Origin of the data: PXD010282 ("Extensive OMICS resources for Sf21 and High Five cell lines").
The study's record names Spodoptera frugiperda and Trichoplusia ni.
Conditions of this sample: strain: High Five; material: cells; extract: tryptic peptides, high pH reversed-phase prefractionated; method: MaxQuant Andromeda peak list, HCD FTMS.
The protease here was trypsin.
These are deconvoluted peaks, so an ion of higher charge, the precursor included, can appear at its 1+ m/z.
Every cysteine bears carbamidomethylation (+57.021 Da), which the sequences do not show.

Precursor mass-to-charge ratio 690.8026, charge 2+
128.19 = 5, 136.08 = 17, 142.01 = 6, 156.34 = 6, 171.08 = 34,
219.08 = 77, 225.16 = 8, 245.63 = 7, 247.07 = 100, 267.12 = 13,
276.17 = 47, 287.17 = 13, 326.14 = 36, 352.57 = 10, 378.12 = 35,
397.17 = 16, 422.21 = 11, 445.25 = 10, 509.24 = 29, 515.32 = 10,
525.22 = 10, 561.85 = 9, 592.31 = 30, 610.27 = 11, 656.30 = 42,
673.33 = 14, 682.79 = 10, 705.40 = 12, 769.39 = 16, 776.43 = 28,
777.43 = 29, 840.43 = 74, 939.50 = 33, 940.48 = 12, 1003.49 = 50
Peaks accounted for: 422.21: y4, 509.24: y5, 656.30: y6, 769.39: y7, 840.43: y8, 1003.49: y9, 247.07: b2, 378.12: b3, 287.17: y3-CH4SO, 592.31: y6-CH4SO, 776.43: y8-CH4SO, 939.50: y9-CH4SO, 219.08: a2, 136.08: immonium Y
Putative peptide: DMMYALFSAM(+15.99)GK
Conf.: 99%
Mods: oxidation on M10
Chemical formula: C60H93N13O18S3
Calculated mass: 1379.5924 Da
Error: -1.2 ppm
Share of listed intensity explained: 64%
Bonds covered: 7 of 11